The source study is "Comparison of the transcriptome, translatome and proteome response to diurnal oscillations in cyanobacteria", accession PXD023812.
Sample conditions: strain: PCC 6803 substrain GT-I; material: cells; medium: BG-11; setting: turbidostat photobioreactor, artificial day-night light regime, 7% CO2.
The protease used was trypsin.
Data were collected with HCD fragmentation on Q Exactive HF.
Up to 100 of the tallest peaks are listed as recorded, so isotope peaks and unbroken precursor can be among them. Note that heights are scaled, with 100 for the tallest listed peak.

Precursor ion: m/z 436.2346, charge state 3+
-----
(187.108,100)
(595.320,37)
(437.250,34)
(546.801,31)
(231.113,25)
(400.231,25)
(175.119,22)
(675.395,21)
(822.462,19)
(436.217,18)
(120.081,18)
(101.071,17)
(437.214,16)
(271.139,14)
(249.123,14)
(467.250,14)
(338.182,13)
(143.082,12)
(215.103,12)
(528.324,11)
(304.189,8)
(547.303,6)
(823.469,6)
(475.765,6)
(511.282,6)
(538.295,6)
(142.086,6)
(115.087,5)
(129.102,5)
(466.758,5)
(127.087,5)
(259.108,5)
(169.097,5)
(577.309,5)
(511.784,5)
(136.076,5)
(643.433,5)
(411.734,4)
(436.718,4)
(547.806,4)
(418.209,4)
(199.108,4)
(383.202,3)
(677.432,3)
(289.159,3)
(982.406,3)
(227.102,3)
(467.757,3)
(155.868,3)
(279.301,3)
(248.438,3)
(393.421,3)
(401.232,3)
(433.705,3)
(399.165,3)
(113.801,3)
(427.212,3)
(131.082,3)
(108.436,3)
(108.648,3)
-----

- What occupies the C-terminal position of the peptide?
  It is arginine (R).

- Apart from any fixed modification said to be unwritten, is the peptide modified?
  Negative.

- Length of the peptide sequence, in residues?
  11 residues in total.

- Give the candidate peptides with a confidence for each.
  DVAAQFFKPQR
Posterior probability: 0.99

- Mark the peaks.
  175.119 -> y1 | 400.231 -> y3 | 528.324 -> y4 | 675.395 -> y5 | 822.462 -> y6 | 411.734 -> y6 2+ | 475.765 -> y7 2+ | 511.282 -> y8 2+ | 546.801 -> y9 2+ | 215.103 -> b2 | 383.202 -> y3-NH3 | 467.250 -> y7-NH3 2+ | 187.108 -> a2 | 115.087 -> internal-AA-CO | 143.082 -> internal-AA | 271.139 -> internal-AAQ | 418.209 -> internal-AAQF | 101.071 -> imm. Q | 120.081 -> imm. F | 401.232 -> y3 iso1 | 467.757 -> y7-NH3 2+ iso1 | 511.784 -> y8 2+ iso1 | 547.303 -> y9 2+ iso1 | 547.806 -> y9 2+ iso2 | 823.469 -> y6 iso1

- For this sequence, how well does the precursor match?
  Calculated m/z: 436.2349; error: -0.8 ppm.

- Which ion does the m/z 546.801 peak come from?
  Ion: y9 2+. m/z: 546.801. Corresponds to the last 9 residues (AAQFFKPQR), charge 2+.